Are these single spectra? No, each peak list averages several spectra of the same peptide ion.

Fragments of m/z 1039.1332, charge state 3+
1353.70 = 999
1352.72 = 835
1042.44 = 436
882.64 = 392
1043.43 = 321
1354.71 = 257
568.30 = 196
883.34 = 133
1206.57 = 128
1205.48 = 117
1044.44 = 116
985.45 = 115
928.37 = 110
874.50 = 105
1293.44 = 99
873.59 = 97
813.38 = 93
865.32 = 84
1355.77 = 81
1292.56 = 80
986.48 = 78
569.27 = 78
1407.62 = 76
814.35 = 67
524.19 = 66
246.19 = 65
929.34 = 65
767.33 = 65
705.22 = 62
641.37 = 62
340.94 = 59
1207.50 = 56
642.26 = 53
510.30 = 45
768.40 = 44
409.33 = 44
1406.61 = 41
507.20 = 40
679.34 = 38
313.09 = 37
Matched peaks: {"y2": 246.19, "y3": 409.33, "y4": 510.30, "y5": 641.37, "y7": 813.38, "y17++": 882.64, "y8": 928.37, "y8 isotope": 929.34, "y9": 985.45, "y9 isotope": 986.48, "y10": 1042.44, "y10 isotope": 1043.43, "y11": 1205.48, "b11-NH3": 1206.57, "b11-NH3 isotope": 1207.50, "y12": 1292.56, "b26++": 1353.70, "y13": 1406.61}
Sequence: YGKAVGLHYFSKGN(deam)GENSYGGN(deam)GDMTYAR, 80%; or YGKAVGLHYFSKGNGEN(deam)SYGGN(deam)GDMTYAR, 20%

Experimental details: Sample species: Escherichia coli. How were the ions fragmented? By HCD. Expect fragment mass errors of up to 0.5 m/z.